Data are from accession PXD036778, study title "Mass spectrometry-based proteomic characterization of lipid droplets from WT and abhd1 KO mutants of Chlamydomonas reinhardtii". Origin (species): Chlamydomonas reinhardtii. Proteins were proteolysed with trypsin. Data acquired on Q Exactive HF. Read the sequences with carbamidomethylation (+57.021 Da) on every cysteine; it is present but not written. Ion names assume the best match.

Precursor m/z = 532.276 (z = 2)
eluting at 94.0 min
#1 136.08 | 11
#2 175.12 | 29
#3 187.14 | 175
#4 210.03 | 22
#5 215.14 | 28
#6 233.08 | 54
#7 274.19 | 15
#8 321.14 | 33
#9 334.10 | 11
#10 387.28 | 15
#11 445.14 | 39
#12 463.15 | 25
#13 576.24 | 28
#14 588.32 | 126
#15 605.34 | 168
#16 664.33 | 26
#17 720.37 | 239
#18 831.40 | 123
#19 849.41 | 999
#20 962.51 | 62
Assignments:
mz,ion
175.12,y1 +R
274.19,y2 +V
387.28,y3 +L
605.34,y4 +W[+31.9898]
720.37,y5 +D
849.41,y6 +E
215.14,b2 +TL
588.32,y4-NH3
831.40,y6-H2O
187.14,a2
334.10,int. DW[+31.9898]
445.14,int. EDW[+31.9898]-H2O
463.15,int. EDW[+31.9898]
576.24,int. LEDW[+31.9898]
Proposed peptide: TLEDW[+31.9898]LVR
Confidence: 90%
Modified residues: dioxidation on W5
Share of listed intensity explained: 91%
Bonds covered: 6 of 7
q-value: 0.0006
Measured neutral mass: 1062.537 Da